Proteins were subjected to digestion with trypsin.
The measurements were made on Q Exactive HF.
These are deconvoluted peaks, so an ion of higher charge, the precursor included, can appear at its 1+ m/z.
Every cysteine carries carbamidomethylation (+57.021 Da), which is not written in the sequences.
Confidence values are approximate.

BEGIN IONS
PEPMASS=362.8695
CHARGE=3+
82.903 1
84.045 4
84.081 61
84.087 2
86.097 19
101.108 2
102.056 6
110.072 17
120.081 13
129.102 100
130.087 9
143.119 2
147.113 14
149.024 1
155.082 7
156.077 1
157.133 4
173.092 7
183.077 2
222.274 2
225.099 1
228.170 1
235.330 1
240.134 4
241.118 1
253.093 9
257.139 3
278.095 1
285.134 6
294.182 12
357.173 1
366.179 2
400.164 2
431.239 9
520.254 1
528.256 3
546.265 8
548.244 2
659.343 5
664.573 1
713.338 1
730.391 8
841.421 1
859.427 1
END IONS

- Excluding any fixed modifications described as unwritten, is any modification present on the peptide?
  None to report.

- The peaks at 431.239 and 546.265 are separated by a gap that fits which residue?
  That is a gap of 115.026, so it matches aspartate (D) (residue mass 115.027).

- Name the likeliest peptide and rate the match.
  VKEALDHFK (prob. 0.99)

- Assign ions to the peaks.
  84.045 is E-H2O immonium, 84.081 is K-NH3 immonium, 86.097 is L/I immonium, 101.108 is K immonium, 102.056 is E immonium, 110.072 is H immonium, 120.081 is F immonium, 129.102 is y1-H2O, 130.087 is y1-NH3, 147.113 is y1, 228.170 is b2, 294.182 is y2, 366.179 is LDH internal, 431.239 is y3, 528.256 is y4-H2O, 546.265 is y4, 659.343 is y5, 730.391 is y6, 841.421 is y7-H2O, 859.427 is y7

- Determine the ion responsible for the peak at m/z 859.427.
  You are looking at y7 at m/z 859.427, which corresponds to the last 7 residues (EALDHFK), charge 1+.